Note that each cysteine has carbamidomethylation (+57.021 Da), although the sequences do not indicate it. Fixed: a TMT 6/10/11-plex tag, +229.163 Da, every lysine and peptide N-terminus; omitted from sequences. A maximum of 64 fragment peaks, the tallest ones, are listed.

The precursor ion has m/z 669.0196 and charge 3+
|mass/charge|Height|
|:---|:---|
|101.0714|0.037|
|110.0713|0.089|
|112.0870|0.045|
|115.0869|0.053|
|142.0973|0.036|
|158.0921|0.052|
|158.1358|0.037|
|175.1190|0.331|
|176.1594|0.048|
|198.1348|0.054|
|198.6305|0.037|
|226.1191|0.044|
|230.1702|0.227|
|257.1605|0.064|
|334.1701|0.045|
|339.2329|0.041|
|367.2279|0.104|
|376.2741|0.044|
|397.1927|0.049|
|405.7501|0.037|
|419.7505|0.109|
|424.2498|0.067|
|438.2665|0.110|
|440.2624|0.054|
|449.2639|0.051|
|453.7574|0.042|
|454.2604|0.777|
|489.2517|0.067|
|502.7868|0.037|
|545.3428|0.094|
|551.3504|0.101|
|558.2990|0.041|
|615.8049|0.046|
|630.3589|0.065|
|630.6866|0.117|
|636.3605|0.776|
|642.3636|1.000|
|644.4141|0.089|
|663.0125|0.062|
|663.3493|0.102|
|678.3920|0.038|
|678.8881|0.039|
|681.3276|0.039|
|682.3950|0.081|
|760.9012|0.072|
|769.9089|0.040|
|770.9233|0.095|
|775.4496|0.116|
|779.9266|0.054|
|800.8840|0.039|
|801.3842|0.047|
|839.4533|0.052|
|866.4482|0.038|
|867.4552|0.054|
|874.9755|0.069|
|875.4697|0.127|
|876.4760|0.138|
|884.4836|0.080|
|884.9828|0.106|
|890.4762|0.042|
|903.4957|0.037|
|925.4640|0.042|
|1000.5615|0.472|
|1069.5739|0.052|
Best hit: HAIMRS(+79.97)PQMVSAIVR, probability 99%
Intensity explained: 61%
Backbone bonds with an ion: 12 of 14
Precursor neutral mass: 2004.037 Da
Peaks accounted for:
mz,ion
454.26,b6-H3PO4 2+
636.36,p-H3PO4 3+
1000.56,y9
175.12,y1
230.17,intact tag
775.45,y7
438.27,b2
419.75,b5 2+
367.23,b1
663.35,p-NH3 3+
551.35,b3
770.92,y14-H3PO4 2+
545.34,y5
644.41,y6
110.07,immonium H
682.40,b4
760.90,b12-H3PO4 2+
257.16,y2-NH3
663.01,p-H2O 3+
1069.57,y10-H3PO4
158.09,y1-NH3
801.38,b12-NH3 2+
615.80,b8 2+
112.09,immonium R-NH3
226.12,internal PQ
339.23,a1
681.33,b9 2+
800.88,b12-H2O 2+
866.45,b13 2+
101.07,immonium Q
502.79,b7-H3PO4 2+
903.50,y8

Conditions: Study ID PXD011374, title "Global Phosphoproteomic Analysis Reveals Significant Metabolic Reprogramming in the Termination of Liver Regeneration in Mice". The sample analysed here came from Mus musculus. Sample details: material: liver; extract: phosphopeptides (IMAC enrichment). The digestion used trypsin. Data were collected with HCD fragmentation on Q Exactive Plus.